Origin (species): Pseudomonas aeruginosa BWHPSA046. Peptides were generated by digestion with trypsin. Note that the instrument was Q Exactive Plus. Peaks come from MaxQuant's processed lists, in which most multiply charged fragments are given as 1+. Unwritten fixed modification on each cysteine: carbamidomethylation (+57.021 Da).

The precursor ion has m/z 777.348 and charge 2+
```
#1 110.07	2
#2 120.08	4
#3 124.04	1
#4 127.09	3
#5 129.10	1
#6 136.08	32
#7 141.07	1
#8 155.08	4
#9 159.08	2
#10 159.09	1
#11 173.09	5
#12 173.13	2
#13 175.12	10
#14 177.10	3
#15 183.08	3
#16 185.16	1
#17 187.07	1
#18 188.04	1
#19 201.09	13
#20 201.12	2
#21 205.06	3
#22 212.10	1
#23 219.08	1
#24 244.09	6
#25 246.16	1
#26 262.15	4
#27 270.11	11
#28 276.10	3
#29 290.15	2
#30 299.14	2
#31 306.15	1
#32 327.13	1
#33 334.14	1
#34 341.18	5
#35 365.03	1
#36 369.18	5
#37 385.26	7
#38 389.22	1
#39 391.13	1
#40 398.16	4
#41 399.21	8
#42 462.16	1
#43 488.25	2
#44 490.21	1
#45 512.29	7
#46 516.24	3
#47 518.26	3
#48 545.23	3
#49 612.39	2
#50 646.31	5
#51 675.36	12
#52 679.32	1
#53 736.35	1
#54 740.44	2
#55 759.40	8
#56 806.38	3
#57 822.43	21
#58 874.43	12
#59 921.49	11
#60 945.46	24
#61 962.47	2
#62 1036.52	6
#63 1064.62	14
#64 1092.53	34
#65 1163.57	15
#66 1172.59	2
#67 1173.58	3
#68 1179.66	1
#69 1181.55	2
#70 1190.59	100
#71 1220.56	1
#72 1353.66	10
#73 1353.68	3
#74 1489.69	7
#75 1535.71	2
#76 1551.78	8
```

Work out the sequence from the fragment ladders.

Given a precursor m/z of 777.348 and a charge of 2+, the neutral mass equals 1552.681 Da.

Take water plus a proton (19.018) as the start and read the y series from the C-terminus:
y1 175.12: +156.10 = R
y2 290.15: +115.03 = D
y3 389.22: +99.07 = V
y4 518.26: +129.04 = E
y5 646.31: +128.05 = Q
y6 759.40: +113.09 = L/I
y7 874.43: +115.03 = D
y8 945.46: +71.03 = A
y9 1092.53: +147.07 = F
y10 1163.57: +71.04 = A
From the last y ion up to MH+: 390.12 = an unassigned stretch

Here is the b series, read from the N-terminus and starting from a proton (1.007):
b ion 187.07: +186.06 = maybe W, or A + D, or E + G; order not shown
b ion 244.09: +57.02 = G
b ion 391.13: +147.04 = M(+15.99)
b ion 462.16: +71.03 = A

From these steps alone: [186.06 Da]GM(ox)AFADLQEVDR. L = Leu or Ile.

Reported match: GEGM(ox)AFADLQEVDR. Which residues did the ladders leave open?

186.06 = GE (calculated 186.064)
The whole peptide comes to 1552.683 Da, against 1552.681 measured.

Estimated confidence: 99%
Marked peaks: 120.08 is F immonium | 159.08 is a2 | 175.12 is y1 | 187.07 is b2 | 244.09 is b3 | 276.10 is internal-GM(ox)A | 290.15 is y2 | 327.13 is b4-CH4SO | 334.14 is internal-FAD | 389.22 is y3 | 391.13 is b4 | 398.16 is b5-CH4SO | 462.16 is b5 | 518.26 is y4 | 646.31 is y5 | 759.40 is y6 | 874.43 is y7 | 945.46 is y8 | 1092.53 is y9 | 1163.57 is y10